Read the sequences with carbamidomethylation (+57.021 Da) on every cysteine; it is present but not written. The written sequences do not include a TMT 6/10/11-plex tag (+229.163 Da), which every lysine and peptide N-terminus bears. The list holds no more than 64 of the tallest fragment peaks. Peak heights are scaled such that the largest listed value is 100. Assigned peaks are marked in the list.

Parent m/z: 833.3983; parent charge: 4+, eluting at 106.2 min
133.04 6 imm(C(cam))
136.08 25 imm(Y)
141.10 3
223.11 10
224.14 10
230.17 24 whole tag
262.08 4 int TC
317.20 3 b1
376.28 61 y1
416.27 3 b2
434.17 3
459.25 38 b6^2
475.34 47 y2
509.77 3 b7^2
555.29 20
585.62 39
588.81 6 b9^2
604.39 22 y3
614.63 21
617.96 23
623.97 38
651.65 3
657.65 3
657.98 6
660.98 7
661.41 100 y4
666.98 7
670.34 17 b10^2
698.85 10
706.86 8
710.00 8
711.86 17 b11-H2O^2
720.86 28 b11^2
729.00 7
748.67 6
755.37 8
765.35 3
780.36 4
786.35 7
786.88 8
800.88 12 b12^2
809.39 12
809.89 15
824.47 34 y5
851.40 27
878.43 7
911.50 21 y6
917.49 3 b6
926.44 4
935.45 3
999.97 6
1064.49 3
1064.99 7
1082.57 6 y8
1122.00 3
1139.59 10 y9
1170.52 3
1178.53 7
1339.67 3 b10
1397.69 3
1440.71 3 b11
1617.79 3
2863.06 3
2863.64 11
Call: SVTREDTGTYTCM[Oxidation]VSEEGGNSYGEVK (confidence 0.90)
PTMs: oxidation on M13
Elemental formula: C132[13C]8H222N34[15N]2O53S2
Theoretical neutral mass: 3329.5433 Da
Precursor error: +6.2 ppm
Protein match: Junctional adhesion molecule A (F11R, Q9Y624)
Residues: 98-123
Protein's organism: Homo sapiens
Order taken from the database: T3-D6, G8-T9, M13-E17, G19-N20

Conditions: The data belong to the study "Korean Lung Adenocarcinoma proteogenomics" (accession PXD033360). The sample was sourced from Homo sapiens. Experimental condition: material: lung tissue; clinical group: never-smoker lung adenocarcinoma without EGFR or ALK alteration; extract: tryptic peptides, high-pH reversed-phase fraction, global proteome; fraction: 19. Proteins were digested with trypsin. The measurements used Q Exactive as the mass spectrometer and HCD for fragmentation.